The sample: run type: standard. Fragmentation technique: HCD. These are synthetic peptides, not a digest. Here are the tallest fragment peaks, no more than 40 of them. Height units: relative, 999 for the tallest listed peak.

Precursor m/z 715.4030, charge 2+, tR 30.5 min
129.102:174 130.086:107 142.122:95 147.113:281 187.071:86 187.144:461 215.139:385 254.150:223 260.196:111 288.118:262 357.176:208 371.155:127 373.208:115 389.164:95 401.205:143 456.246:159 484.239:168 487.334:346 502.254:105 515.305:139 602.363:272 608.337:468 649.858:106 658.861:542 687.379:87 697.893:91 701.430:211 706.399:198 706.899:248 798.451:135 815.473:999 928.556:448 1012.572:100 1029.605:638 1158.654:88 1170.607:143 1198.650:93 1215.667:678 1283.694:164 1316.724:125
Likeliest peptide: LTGETINVDRALK
How sure: 99%
Modified residues: none
Elemental formula: C61H108N18O21
Monoisotopic mass: 1428.7936 Da
Order taken from the database: R10-A11
Peak assignments:
mz,ion
147.113,y(1)
260.196,y(2)
487.334,y(4)
602.363,y(5)
701.430,y(6)
815.473,y(7)
928.556,y(8)
1029.605,y(9)
515.305,y(9) 2+
1158.654,y(10)
1215.667,y(11)
608.337,y(11) 2+
1316.724,y(12)
658.861,y(12) 2+
215.139,b(2)
401.205,b(4)
502.254,b(5)
1170.607,b(11)
1283.694,b(12)
129.102,y(1)-H2O
130.086,y(1)-NH3
798.451,y(7)-NH3
1012.572,y(9)-NH3
1198.650,y(11)-NH3
649.858,y(12)-H2O 2+
254.150,b(3)-H2O
484.239,b(5)-H2O
187.144,a(2)
373.208,a(4)
706.399,prec-H2O 2+
187.071,int GE
288.118,int TGE
389.164,int TGET
706.899,prec-H2O 2+ iso1